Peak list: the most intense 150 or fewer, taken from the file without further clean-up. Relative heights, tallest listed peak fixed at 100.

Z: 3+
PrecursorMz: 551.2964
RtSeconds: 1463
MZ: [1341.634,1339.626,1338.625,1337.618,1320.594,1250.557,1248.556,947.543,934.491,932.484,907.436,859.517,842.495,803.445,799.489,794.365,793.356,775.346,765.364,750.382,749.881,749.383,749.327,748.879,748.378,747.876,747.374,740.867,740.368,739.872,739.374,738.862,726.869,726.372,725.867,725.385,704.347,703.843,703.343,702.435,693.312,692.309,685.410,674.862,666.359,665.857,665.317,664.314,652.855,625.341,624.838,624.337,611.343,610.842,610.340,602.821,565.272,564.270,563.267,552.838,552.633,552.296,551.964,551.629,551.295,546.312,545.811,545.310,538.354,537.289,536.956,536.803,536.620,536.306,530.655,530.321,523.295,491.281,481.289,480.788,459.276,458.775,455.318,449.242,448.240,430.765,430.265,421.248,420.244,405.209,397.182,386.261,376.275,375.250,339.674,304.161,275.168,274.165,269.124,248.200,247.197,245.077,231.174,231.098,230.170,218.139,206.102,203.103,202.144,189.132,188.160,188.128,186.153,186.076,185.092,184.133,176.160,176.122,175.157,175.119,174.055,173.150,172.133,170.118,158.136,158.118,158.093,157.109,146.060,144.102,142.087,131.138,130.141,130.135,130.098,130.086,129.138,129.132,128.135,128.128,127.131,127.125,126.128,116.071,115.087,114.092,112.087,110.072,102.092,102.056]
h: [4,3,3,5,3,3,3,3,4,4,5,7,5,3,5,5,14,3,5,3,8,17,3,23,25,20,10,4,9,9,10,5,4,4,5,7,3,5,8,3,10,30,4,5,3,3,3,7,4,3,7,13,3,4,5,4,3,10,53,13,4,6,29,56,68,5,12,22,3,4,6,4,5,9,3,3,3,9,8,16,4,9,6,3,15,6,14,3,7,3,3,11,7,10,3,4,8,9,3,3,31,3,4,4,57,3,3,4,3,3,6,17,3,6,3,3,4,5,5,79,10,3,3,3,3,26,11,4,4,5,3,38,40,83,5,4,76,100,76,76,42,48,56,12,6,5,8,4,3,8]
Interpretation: [TMT6plex]-W[Dioxidation]DETPK[TMT6plex]TER (confidence 0.90)
PTMs: a TMT 6/10/11-plex tag on the N-terminus, dioxidation on W1 and a TMT 6/10/11-plex tag on K6
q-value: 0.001
Source protein: Splicing factor 3B subunit 1 (Sf3b1, Q99NB9)
Position in protein: 293-301
Protein's organism: Mus musculus
Assignments: 102.06 imm E | 112.09 imm R-NH3 | 126.13 reporter ion | 127.13 reporter ion | 127.13 reporter ion | 128.13 reporter ion | 128.14 reporter ion | 129.13 reporter ion | 129.14 reporter ion | 130.14 reporter ion | 130.14 reporter ion | 131.14 reporter ion | 157.11 y1-H2O | 158.09 y1-NH3 | 175.12 y1 | 176.12 y1 M+1 | 230.17 intact tag | 231.17 intact tag M+1 | 304.16 y2 | 405.21 y3 | 420.24 a1 | 421.25 a1 M+1 | 430.27 y5++ | 430.77 y5++ M+1 | 448.24 b1 | 449.24 b1 M+1 | 480.79 y6++ | 481.29 y6++ M+1 | 536.31 y7-H2O++ | 536.80 y7-H2O++ M+1 | 545.31 y7++ | 545.81 y7++ M+1 | 546.31 y7++ M+2 | 551.30 parent+++ | 551.63 parent+++ M+1 | 551.96 parent+++ M+2 | 552.30 parent+++ M+3 | 563.27 b2 | 564.27 b2 M+1 | 565.27 b2 M+2 | 602.82 y8++ | 624.34 b6++ | 624.84 b6++ M+1 | 625.34 b6++ M+2 | 664.31 a3 | 665.32 a3 M+1 | 665.86 b7-H2O++ | 666.36 b7-H2O++ M+1 | 674.86 b7++ | 685.41 ETPK[TMT6plex] internal | 692.31 b3 | 693.31 b3 M+1 | 765.36 a4 | 775.35 b4-H2O | 793.36 b4 | 794.37 b4 M+1 | 842.50 y5-NH3 | 859.52 y5

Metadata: Derived from Mus musculus. Conditions of this sample: strain: C57BL/6 background; material: tibialis anterior muscle; health: mixed: healthy and Duchenne muscular dystrophy models; time: 16 weeks of age; multiplexed genotypes: wild type, mdx, mdx52 (3 mice each); fraction: IEF fraction 59. Proteins were subjected to digestion with trypsin. MS/MS on Q Exactive, fragmentation by HCD.